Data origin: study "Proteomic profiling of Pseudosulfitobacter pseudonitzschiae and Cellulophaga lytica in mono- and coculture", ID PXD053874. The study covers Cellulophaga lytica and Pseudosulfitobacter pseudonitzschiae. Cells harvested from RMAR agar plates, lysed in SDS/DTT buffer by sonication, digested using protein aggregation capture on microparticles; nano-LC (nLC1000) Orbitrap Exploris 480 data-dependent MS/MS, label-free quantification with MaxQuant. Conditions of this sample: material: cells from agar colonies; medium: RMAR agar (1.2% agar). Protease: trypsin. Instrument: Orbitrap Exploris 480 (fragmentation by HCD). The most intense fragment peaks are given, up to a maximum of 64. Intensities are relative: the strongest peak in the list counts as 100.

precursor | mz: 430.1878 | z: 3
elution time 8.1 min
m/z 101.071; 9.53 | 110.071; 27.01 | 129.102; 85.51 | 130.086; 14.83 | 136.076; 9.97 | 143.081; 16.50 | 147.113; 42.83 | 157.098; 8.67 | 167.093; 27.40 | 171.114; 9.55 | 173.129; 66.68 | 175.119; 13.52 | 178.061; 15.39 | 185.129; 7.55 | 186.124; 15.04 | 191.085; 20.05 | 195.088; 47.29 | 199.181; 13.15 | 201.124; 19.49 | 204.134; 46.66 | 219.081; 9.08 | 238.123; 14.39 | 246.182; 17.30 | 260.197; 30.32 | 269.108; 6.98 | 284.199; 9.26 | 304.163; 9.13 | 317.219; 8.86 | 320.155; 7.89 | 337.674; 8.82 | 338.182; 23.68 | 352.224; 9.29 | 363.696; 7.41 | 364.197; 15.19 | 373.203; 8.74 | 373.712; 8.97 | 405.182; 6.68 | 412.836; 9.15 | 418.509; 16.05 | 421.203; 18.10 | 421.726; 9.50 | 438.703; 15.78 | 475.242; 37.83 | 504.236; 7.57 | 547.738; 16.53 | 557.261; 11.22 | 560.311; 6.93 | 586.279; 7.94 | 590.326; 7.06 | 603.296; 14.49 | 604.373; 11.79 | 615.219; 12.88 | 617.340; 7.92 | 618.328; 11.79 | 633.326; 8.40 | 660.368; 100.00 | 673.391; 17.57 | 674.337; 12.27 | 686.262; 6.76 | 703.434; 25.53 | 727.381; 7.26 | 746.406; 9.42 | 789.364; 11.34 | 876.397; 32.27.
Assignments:
immonium Q 101.07
immonium H 110.07
immonium Y 136.08
a2+ 167.09
y1+ 175.12
b2+ 195.09
y3++ 238.12
y5++ 337.67
y2+ 338.18
y7++ 438.70
y3+ 475.24
y9++ 547.74
y4-NH3+ 586.28
y4+ 603.30
b6+ 615.22
y5+ 674.34
b7+ 686.26
y6+ 789.36
y7+ 876.40
Peptide call: GHSMSDAQHYR - 0.99
Calculated mass: 1287.5415 Da
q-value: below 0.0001
Protein match: Pyruvate dehydrogenase E1 component subunit alpha (pdhA, F0REB7)
Residues: 244-254
Organism: Cellulophaga lytica
Neutral mass: 1287.542 Da